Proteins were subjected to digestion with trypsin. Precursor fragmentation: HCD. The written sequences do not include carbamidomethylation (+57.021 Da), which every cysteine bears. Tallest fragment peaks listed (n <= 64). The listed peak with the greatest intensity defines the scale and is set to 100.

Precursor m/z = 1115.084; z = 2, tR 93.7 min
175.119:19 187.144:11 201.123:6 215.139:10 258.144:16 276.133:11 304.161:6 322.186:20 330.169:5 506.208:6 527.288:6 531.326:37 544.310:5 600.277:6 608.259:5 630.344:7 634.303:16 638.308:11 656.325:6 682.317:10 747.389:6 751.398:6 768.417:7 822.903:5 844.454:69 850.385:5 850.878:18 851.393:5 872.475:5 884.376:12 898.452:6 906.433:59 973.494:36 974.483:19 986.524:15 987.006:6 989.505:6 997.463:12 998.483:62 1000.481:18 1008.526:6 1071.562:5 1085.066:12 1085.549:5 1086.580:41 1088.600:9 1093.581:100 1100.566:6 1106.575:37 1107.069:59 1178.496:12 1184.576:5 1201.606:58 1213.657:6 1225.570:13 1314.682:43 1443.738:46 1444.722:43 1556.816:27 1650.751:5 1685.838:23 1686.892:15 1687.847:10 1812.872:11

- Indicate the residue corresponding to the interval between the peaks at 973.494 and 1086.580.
  Difference 113.086, in line with leucine or isoleucine (L/I) (residue mass 113.084).

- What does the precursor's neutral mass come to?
  Result 2228.153 Da; calc: (m/z − 1.00728) × 2.

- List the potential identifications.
  1. [Carbamyl]-TLTGKEIEIDIEPTDKVER	99%

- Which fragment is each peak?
  175.119: y1
187.144: internal LT-CO
215.139: internal LT
258.144: b2
304.161: y2
527.288: b5-NH3
531.326: y4
544.310: b5
656.325: b6-NH3
768.417: b7-H2O
844.454: y7
898.452: b8-NH3
973.494: y8
986.524: y17 2+
1086.580: y9
1106.575: p-NH3 2+
1107.069: p-NH3 2+ isotope
1184.576: y10-NH3
1201.606: y10
1314.682: y11
1443.738: y12
1556.816: y13

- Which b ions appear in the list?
  b2 and b5.

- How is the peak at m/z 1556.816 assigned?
  m/z: 1556.816 | Ion: y13 | Description: the last 13 residues (IEIDIEPTDKVER), charge 1+

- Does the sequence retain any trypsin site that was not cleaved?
  No cut occurred after K5 and K16, so the count is 2.